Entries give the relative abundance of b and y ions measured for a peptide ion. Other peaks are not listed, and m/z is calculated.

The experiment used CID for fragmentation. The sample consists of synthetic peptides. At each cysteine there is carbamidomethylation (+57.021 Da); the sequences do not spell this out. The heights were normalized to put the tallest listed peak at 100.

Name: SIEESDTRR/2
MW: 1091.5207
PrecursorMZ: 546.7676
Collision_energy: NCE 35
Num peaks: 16
175.119 40 y1
201.123 14 b2
274.151 4 y4^2
317.667 26 y5^2
330.166 9 b3
331.220 4 y2
432.268 100 y3
446.710 27 y7^2
459.209 14 b4
503.252 14 y8^2
634.327 20 y5
661.268 11 b6
762.315 11 b7
763.369 6 y6
892.412 6 y7
918.416 32 b8

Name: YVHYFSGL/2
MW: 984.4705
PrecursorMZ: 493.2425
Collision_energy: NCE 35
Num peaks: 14
189.123 47 y2
263.139 6 b2
276.155 31 y3
399.184 3 b6^2
400.198 29 b3
423.224 13 y4
427.695 35 b7^2
563.261 21 b4
586.287 17 y5
710.330 73 b5
723.346 24 y6
797.362 100 b6
822.414 2 y7
854.383 98 b7

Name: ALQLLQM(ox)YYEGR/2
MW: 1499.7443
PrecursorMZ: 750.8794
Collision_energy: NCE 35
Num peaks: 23
232.140 12 y2
313.187 17 b3
361.183 25 y3
426.271 21 b4
481.705 1 y7^2
524.246 36 y4
538.247 2 y8^2
539.355 42 b5
594.790 2 y9^2
658.819 44 y10^2
667.414 17 b6
687.310 32 y5
715.361 1 y11^2
814.449 20 b7
834.345 42 y6
962.404 100 y7
977.512 27 b8
1075.488 40 y8
1140.576 34 b9
1188.572 30 y9
1269.618 30 b10
1316.630 2 y10
1326.640 5 b11

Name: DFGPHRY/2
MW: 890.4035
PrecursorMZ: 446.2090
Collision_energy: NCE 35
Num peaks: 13
182.081 4 y1
263.103 9 b2
286.651 17 y4^2
315.161 49 y5^2
320.124 4 b3
338.182 10 y2
355.672 10 b6^2
388.696 100 y6^2
475.241 5 y3
554.236 4 b5
572.294 16 y4
629.315 28 y5
710.337 3 b6

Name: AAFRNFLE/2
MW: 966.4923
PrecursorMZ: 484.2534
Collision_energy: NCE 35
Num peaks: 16
143.081 1 b2
148.060 22 y1
261.145 17 y2
290.150 1 b3
354.185 9 b6^2
408.213 2 y3
410.727 48 b7^2
413.216 13 y6^2
446.251 7 b4
448.735 3 y7^2
522.256 3 y4
560.294 4 b5
678.357 6 y5
707.362 32 b6
820.446 100 b7
825.425 15 y6